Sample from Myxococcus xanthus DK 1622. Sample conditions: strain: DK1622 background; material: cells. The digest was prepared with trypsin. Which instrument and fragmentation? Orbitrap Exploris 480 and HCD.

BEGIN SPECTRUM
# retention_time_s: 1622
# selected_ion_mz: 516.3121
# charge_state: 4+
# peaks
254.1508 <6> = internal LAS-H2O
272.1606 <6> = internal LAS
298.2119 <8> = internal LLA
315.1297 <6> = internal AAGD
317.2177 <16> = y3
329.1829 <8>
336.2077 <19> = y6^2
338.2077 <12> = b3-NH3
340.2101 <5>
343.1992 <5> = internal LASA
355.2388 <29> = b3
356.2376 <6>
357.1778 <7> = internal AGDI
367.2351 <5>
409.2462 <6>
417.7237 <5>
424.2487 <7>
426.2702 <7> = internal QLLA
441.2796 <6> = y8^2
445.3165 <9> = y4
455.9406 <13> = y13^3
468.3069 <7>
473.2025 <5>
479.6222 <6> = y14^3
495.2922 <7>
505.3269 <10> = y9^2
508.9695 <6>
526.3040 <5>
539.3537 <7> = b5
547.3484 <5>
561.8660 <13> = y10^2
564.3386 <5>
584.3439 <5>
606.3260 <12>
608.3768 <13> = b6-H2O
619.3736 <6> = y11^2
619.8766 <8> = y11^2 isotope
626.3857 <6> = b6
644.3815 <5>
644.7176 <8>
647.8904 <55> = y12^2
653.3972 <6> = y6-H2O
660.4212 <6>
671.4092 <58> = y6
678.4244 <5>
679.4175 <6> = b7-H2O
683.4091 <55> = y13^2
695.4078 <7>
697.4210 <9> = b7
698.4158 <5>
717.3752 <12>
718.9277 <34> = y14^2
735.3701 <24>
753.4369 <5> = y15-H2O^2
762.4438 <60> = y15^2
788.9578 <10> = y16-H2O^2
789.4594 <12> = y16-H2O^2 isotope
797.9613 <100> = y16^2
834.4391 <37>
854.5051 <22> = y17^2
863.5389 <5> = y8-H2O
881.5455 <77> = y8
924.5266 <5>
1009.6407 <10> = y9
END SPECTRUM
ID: LQLLASAAGDIKPIPEKLGK
Conf.: 99%
Modified residues: none | Theoretical neutral mass: 2061.2198 Da | Precursor error: -0.2 ppm | Matched intensity: 78% | Bond coverage: 13 of 19 | Protein match: Class II aldolase/adducin domain protein (MXAN_6732, Q1CXM4) | Taxon: Myxococcus xanthus | Stretches of unproven order: L1-L3, P13-I14, P15-E16, L18-K20